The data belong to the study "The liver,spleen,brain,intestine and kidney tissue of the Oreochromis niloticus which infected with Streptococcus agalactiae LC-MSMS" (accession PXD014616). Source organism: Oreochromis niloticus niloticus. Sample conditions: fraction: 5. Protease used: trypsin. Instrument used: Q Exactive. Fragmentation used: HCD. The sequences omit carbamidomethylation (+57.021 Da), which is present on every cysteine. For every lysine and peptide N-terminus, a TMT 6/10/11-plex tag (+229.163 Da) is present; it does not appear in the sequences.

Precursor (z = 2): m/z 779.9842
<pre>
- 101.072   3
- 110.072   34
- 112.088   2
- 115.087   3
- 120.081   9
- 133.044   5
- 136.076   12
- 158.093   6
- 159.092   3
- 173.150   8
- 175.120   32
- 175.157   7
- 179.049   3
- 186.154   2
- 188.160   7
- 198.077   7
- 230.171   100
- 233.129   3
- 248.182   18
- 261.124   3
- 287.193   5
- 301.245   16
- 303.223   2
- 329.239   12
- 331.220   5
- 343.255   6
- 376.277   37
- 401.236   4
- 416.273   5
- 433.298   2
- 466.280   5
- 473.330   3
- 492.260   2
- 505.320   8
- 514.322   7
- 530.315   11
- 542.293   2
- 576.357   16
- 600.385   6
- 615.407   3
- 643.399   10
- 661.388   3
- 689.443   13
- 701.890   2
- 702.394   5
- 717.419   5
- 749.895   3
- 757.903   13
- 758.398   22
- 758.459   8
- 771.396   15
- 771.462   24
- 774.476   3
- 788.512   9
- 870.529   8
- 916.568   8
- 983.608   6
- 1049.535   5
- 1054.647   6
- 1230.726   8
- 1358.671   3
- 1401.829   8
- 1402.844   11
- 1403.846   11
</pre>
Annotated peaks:
376.277	y1
505.320	y2
576.357	y3
689.443	y4
788.512	y5
916.568	y6
1230.726	y9
329.239	b1
416.273	b2
530.315	b3
643.399	b4
771.462	b5
870.529	b6
983.608	b7
1054.647	b8
301.245	a1
615.407	a4
101.072	Imm-Q
230.171	intact tag
Suggested sequence: VSNLQVLAEK
Confidence: 99%
PTMs: only the fixed ones | Calculated mass: 1557.9496 Da | Explained intensity: 48% | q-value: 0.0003 | Source protein: Spindlin-Z (LOC100696581, I3JVB8) | Protein positions: 83-92 | Observed mass: 1557.954 Da | Order not fixed by the main ion series: none